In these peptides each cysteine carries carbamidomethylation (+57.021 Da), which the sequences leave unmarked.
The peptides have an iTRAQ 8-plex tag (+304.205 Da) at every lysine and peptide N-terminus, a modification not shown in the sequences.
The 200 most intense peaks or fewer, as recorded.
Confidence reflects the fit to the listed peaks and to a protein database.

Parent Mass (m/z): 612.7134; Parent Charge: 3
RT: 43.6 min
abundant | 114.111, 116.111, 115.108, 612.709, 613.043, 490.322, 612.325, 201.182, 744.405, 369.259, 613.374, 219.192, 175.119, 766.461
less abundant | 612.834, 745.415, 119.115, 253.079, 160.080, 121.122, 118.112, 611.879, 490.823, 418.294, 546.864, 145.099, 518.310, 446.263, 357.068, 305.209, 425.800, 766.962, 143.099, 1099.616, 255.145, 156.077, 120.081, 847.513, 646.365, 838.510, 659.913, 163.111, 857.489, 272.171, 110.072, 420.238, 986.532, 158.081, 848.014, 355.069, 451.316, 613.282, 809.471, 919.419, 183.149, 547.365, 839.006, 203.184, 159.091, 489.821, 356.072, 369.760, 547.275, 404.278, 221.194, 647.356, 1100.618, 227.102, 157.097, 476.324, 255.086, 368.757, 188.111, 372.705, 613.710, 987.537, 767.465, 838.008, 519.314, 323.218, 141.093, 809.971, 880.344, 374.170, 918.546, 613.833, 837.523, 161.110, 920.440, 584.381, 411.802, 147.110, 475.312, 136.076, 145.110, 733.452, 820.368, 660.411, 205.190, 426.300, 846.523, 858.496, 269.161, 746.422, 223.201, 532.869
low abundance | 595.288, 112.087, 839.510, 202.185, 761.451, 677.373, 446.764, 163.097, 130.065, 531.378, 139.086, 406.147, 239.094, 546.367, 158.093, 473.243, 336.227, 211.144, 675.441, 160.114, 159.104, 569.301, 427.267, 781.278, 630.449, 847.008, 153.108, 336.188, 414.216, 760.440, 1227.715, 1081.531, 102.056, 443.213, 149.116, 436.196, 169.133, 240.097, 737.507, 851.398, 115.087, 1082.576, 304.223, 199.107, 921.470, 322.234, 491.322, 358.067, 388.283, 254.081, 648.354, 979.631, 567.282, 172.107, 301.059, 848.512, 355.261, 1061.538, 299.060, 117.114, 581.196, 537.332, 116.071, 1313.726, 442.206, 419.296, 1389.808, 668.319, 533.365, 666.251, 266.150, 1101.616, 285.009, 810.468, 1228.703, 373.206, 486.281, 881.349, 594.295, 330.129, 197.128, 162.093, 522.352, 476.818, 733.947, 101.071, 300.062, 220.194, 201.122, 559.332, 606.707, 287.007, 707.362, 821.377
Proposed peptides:
1. KIEIPEFVPR [near certain]
Modifications: only the fixed ones; Elemental formula: C72[13C]14H142N20[15N]2O21; Error: +2.9 ppm; Share of listed intensity explained: 48%; Neutral mass: 1835.118 Da; Termini: one end was not made by the enzyme; Residues the ladder does not order: none
Fragment matches:
ion	m/z
reporter ion	114.111
reporter ion	116.111
reporter ion	115.108
parent(3+)	612.709
parent(3+) M+1	613.043
b3(2+)	490.322
y6	744.405
b1(2+)	369.259
parent(3+) M+2	613.374
y1	175.119
reporter ion	119.115
reporter ion	121.122
reporter ion	118.112
b3(2+) M+1	490.823
b4(2+)	546.864
y4	518.310
b2(2+)	425.800
y9	1099.616
y2-NH3	255.145
b6(2+)	659.913
y7	857.489
y2	272.171
y7-H2O(2+)	420.238
y8	986.532
b4(2+) M+1	547.365
b1(2+) M+1	369.760
y5	647.356
y9 M+1	1100.618
y6(2+)	372.705
parent(3+) M+3	613.710
y8 M+1	987.537
y4 M+1	519.314
int PEF	374.170
b7(2+)	733.452
b6(2+) M+1	660.411
b2(2+) M+1	426.300
y7 M+1	858.496
imm(R-NH3)	112.087
y1-NH3	158.093
int PEFV	473.243
imm(E)	102.056
b1	737.507
y9-NH3	1082.576
b3(2+) M+2	491.322
y5 M+1	648.354
b3	979.631
reporter ion	117.114
y9 M+2	1101.616
y6(2+) M+1	373.206
b7(2+) M+1	733.947
parent-H2O(3+)	606.707

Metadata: Sample from Penaeus vannamei. Conditions of this sample: material: hepatopancreas; treatment: white spot syndrome virus infection; time: 12 h post infection. Peptides were generated by digestion with trypsin. Instrument = Q Exactive HF.